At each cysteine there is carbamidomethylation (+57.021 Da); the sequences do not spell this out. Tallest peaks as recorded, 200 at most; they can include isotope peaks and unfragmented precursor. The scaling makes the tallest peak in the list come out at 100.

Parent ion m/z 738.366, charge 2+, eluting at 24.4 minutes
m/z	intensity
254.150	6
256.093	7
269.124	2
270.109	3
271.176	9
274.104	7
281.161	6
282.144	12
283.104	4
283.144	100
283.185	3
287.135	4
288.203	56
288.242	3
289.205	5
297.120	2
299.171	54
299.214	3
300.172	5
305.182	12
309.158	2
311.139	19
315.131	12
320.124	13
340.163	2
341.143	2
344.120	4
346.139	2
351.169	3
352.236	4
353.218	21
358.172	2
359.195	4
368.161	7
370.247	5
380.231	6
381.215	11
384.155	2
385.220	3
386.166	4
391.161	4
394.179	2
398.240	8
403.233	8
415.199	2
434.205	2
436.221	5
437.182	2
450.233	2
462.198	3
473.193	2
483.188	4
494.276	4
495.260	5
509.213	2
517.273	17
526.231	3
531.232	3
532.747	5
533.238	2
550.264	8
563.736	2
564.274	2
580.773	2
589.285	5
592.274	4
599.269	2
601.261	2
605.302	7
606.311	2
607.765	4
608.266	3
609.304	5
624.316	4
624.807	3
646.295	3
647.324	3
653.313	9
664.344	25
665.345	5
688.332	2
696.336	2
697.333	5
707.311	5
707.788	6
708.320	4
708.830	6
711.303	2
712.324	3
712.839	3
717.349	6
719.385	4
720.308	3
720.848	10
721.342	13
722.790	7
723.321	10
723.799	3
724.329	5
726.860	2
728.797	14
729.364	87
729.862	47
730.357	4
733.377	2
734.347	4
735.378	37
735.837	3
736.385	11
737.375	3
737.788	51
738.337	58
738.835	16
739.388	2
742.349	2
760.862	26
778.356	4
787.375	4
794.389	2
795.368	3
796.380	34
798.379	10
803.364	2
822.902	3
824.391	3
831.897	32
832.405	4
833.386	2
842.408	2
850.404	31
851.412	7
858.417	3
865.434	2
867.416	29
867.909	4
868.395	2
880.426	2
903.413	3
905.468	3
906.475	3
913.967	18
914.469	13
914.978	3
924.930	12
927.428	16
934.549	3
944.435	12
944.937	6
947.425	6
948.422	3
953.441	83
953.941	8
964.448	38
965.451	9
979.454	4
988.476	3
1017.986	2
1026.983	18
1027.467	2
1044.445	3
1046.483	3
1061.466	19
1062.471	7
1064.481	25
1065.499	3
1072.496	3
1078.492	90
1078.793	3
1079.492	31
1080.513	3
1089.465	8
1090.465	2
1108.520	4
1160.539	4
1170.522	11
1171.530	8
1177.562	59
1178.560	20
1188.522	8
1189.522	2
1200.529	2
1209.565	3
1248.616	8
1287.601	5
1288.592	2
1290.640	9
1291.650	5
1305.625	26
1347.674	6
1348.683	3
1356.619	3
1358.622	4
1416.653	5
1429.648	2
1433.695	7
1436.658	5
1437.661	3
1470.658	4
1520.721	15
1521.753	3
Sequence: QGLVNNDAFNDLR
Conf.: 0.99
Formula: C62H98N20O22
Share of listed intensity explained: 42%
Cleavages seen: 11 of 12
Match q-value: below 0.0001
Precursor neutral mass: 1474.717 Da
Order not fixed by the main ion series: L12-R13
Peak labels: 271.176 a3; 281.161 b3-H2O; 282.144 b3-NH3; 288.203 y2; 289.205 y2 iso1; 299.171 b3; 300.172 b3 iso1; 344.120 internal NND; 370.247 a4; 380.231 b4-H2O; 381.215 b4-NH3; 385.220 y3-H2O; 398.240 b4; 403.233 y3; 494.276 b5-H2O; 495.260 b5-NH3; 517.273 y4; 531.232 y9-NH3++; 580.773 y10-NH3++; 589.285 y10++; 609.304 b6-NH3; 664.344 y5; 665.345 y5 iso1; 729.364 prec-H2O++; 729.862 prec-H2O++ iso1; 730.357 prec-H2O++ iso2; 735.378 y6; 736.385 y6 iso1; 794.389 b8-H2O; 795.368 b8-NH3; 833.386 y7-NH3; 850.404 y7; 851.412 y7 iso1; 947.425 y8-NH3; 948.422 y8-NH3 iso1; 964.448 y8; 965.451 y8 iso1; 1061.466 y9-NH3; 1062.471 y9-NH3 iso1; 1078.492 y9; 1079.492 y9 iso1; 1160.539 y10-NH3; 1170.522 b11-H2O; 1171.530 b11-H2O iso1; 1177.562 y10; 1178.560 y10 iso1; 1188.522 b11; 1189.522 b11 iso1; 1290.640 y11; 1291.650 y11 iso1; 1347.674 y12; 1348.683 y12 iso1

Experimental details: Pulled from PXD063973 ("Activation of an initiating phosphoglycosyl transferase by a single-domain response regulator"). Species sampled: Myxococcus xanthus DK 1622. Sample details: strain: DK1622 background; material: cells. Protease for the digest: trypsin. The instrument in this experiment was Orbitrap Exploris 480; ions were fragmented by HCD.